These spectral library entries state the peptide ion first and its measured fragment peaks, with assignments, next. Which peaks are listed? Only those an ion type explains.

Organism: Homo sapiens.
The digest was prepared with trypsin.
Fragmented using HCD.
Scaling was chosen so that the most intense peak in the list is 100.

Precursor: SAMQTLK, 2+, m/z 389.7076
129.1016 14 y1-H2O+
130.0856 11 y1-NH3+
131.0809 100 a2+
147.1119 17 y1+
159.0756 24 b2+
187.1431 1 int. TL-CO
197.1288 1 int. TL-H2O
212.1019 3 int. QT-H2O
215.1374 1 int. TL
230.1125 2 int. QT
242.1848 1 y2-H2O+
260.1044 10 int. MQ
260.1954 8 y2+
343.1416 9 int. MQT-H2O
343.2314 1 y3-H2O+
361.1517 11 int. MQT
361.2425 12 y3+
471.2902 7 y4-H2O+
472.2762 10 y4-NH3+
489.3002 9 y4+
602.3312 2 y5-H2O+
620.3398 33 y5+
691.3757 6 y6+
How sure: confident

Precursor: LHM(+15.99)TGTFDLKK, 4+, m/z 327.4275
110.0718 29 imm H
120.0813 85 imm F
129.1028 100 y1-H2O+
130.0869 24 y1-NH3+
131.0815 8 int. TG-CO
147.1133 32 y1+
159.0766 6 int. TG
186.1373 5 y3-NH3++
194.6501 89 y3++
223.1560 8 a2+
241.1153 5 b4-H2O++
242.1864 15 int. LK
251.1509 53 b2+
257.1975 13 y2-H2O+
258.1808 11 y2-NH3+
263.1036 17 int. FD
275.2085 44 y2+
285.1025 10 int. HM(+15.99)
325.7002 17 y5++
334.1876 8 b3-CH4SO+
364.1516 6 int. TFD
376.2228 7 y6++
388.2932 28 y3+
395.7284 9 y7-H2O++
398.1875 7 b3+
404.7315 5 y7++
503.3197 46 y4+
639.2905 8 b6-H2O+
650.3912 26 y5+
657.3076 3 b6+
How sure: confident

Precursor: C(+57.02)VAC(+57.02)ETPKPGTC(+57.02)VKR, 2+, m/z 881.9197
175.1190 40 y1+
226.1542 19 int. PK
232.0761 5 int. AC(+57.02)
232.1107 53 a2+
260.1056 32 b2+
331.1416 21 b3+
491.1745 7 b4+
521.7910 5 y9++
562.3123 6 y4+
703.2519 7 b6-H2O+
721.2595 21 b6+
752.3679 38 y13++
792.9038 20 y14-H2O++
800.4042 7 y7-NH3+
817.4297 79 y7+
872.9103 20 parent-H2O++
873.4094 50 parent-NH3++
1042.5802 100 y9+
1143.6398 31 y10+
1272.6511 16 y11+
1503.7133 20 y13+
How sure: confident

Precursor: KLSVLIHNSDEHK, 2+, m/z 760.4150
110.0715 41 imm H
129.1023 68 y1-H2O+
130.0860 9 y1-NH3+
147.1126 14 y1+
187.1073 10 int. SV
224.1759 11 b2-H2O+
242.1861 13 b2+
249.0972 8 int. EH-H2O
251.1488 9 int. IH
266.1610 11 y2-H2O+
267.1081 13 int. EH
282.1800 8 int. LSV-H2O
284.1713 30 y2+
300.1916 23 int. LSV
395.2036 14 y3-H2O+
400.2899 15 a4+
413.2137 15 y3+
413.2755 16 int. LSVL
428.2879 12 b4+
454.1660 8 int. HNSD
490.2303 8 y8++
513.3760 17 a5+
541.3700 21 b5+
615.2731 17 y5+
626.4583 13 a6+
630.8165 8 y11-H2O++
639.8250 26 y11++
654.4551 25 b6+
687.3625 22 b12++
696.3646 29 y12++
711.3011 8 y6-H2O+
729.3143 37 y6+
751.4090 36 parent-H2O++
791.5125 18 b7+
848.3624 18 y7-H2O+
849.3510 8 y7-NH3+
866.3721 100 y7+
961.4409 12 y8-H2O+
979.4571 61 y8+
1074.5243 8 y9-H2O+
1092.5430 50 y9+
1107.6138 23 b10+
1191.6152 17 y10+
1236.6587 28 b11+
1278.6405 44 y11+
1391.7281 16 y12+
How sure: confident